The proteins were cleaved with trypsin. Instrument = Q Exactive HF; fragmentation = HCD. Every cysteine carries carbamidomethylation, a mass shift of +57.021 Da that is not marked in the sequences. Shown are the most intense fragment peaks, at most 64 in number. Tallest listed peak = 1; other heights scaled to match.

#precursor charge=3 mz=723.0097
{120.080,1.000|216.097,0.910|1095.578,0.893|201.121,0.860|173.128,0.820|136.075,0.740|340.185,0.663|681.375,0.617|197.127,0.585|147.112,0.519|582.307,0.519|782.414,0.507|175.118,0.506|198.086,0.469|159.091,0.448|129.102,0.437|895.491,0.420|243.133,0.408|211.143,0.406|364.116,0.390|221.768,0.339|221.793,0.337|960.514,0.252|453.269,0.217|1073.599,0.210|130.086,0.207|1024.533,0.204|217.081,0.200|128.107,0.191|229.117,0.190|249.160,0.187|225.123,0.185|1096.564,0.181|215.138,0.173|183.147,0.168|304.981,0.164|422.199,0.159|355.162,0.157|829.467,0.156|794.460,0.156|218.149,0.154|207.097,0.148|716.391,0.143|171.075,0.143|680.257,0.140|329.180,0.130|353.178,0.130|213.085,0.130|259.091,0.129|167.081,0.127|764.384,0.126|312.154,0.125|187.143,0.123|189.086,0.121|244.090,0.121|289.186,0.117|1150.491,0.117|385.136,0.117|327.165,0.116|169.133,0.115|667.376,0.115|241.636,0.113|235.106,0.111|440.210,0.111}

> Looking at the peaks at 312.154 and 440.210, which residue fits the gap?
Observed difference: 128.056. Matching residue: glutamine (Q). Residue mass: 128.059.

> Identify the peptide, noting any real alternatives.
(pyro)-QISQMADDTVAELDQHLAAK (0.99)

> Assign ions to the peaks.
* 129.10 = y1-H2O
* 130.09 = y1-NH3
* 147.11 = y1
* 197.13 = a2
* 201.12 = y2-NH3
* 218.15 = y2
* 225.12 = b2
* 289.19 = y3
* 312.15 = b3
* 329.18 = internal ISQ
* 422.20 = b4-H2O
* 440.21 = b4
* 667.38 = y6
* 782.41 = y7
* 895.49 = y8
* 1024.53 = y9
* 1095.58 = y10